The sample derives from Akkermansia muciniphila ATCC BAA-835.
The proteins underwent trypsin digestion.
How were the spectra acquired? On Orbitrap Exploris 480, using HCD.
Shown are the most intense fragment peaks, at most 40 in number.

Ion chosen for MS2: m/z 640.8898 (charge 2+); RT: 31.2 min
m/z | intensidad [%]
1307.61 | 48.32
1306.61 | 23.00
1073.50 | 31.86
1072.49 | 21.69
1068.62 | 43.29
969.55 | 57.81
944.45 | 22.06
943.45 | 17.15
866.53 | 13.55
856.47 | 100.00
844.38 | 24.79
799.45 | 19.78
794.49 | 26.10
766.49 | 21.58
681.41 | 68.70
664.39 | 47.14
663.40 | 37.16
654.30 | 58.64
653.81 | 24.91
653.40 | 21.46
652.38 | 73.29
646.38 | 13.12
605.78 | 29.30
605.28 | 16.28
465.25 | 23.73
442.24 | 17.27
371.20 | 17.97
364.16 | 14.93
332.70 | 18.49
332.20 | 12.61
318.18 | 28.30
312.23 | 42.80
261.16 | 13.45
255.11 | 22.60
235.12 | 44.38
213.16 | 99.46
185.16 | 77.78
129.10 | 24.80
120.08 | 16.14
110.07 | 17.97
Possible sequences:
1) LVVIGFPIAHSK 99%
Modifications: none; Monoisotopic mass: 1279.7652 Da; Bond coverage: 7 of 11; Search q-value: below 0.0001; Measured neutral mass: 1279.765 Da; Order not shown by the fragments: L1-V2, P7-I8, H10-K12
Interpreted peaks:
- imm H, 110.07
- imm F, 120.08
- y1-H2O, 129.10
- a2, 185.16
- b2, 213.16
- b3, 312.23
- y6-NH3(2+), 318.18
- y3, 371.20
- y4, 442.24
- y6, 652.38
- y7, 799.45
- y8, 856.47
- y9, 969.55
- y10, 1068.62
Further peaks fit a co-eluting peptide: QLRPVSIANGTIPHEVYSEFGGGK (4+), giving y3 261.16, y5 465.25, b7 794.49, y8 844.38, y9 943.45, y10 1072.49, y12 1306.61